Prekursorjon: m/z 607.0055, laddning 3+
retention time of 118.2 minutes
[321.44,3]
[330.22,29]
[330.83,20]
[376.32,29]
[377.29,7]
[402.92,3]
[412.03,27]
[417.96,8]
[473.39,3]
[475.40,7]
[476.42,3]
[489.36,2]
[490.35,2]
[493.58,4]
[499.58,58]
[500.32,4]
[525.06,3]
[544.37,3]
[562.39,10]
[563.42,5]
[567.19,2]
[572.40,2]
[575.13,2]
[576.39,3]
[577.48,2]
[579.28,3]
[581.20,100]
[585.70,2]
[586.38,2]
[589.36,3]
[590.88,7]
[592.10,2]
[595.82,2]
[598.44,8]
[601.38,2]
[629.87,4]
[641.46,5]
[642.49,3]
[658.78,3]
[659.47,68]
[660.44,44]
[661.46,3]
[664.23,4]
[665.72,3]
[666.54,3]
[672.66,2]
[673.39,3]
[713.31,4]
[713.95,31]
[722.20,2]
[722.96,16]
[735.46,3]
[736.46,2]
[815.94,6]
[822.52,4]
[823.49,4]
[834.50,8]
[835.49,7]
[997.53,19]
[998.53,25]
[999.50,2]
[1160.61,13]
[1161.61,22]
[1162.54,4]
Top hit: (tmt)-NYVEVYYPSVK(tmt) [confident, 99%]
Calculated mass: 1817.9969 Da
Error: -1.2 ppm
Share of listed intensity explained: 59%
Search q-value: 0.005
Taxon: Homo sapiens
Explained peaks:
[321.44,3] [?]
[330.22,29] [y4^2]
[330.83,20] [?]
[376.32,29] [y1]
[377.29,7] [y1+i]
[402.92,3] [?]
[412.03,27] [y5^2]
[417.96,8] [b5^2]
[473.39,3] [?]
[475.40,7] [y2]
[476.42,3] [?]
[489.36,2] [b2-18]
[490.35,2] [?]
[493.58,4] [?]
[499.58,58] [b6^2]
[500.32,4] [?]
[525.06,3] [?]
[544.37,3] [y3-18]
[562.39,10] [y3]
[563.42,5] [?]
[567.19,2] [?]
[572.40,2] [?]
[575.13,2] [?]
[576.39,3] [?]
[577.48,2] [?]
[579.28,3] [?]
[581.20,100] [b7^2]
[585.70,2] [?]
[586.38,2] [?]
[589.36,3] [b3-17]
[590.88,7] [?]
[592.10,2] [?]
[595.82,2] [?]
[598.44,8] [?]
[601.38,2] [?]
[629.87,4] [?]
[641.46,5] [y4-18]
[642.49,3] [?]
[658.78,3] [?]
[659.47,68] [y4]
[660.44,44] [?]
[661.46,3] [?]
[664.23,4] [?]
[665.72,3] [?]
[666.54,3] [?]
[672.66,2] [?]
[673.39,3] [?]
[713.31,4] [?]
[713.95,31] [?]
[722.20,2] [?]
[722.96,16] [?]
[735.46,3] [b4]
[736.46,2] [?]
[815.94,6] [?]
[822.52,4] [y5]
[823.49,4] [?]
[834.50,8] [b5]
[835.49,7] [?]
[997.53,19] [b6]
[998.53,25] [?]
[999.50,2] [?]
[1160.61,13] [b7]
[1161.61,22] [?]
[1162.54,4] [?]

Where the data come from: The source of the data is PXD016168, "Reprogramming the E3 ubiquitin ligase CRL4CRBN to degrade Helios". Organism: Homo sapiens. The sample: run type: fraction series; strain: Jurkat; material: cells; health: T-cell acute lymphoblastic leukemia cell line; time: 4 hours; tmt channels: vehicle (DMSO) x3, ALV1 1 µM, ALV2 1 µM; fraction: 9. Peptides were generated by digestion with trypsin. Mass spectrometer: Orbitrap Fusion Lumos. Fragmentation method: CID. Fragment masses are of low resolution, good to about 0.5 m/z.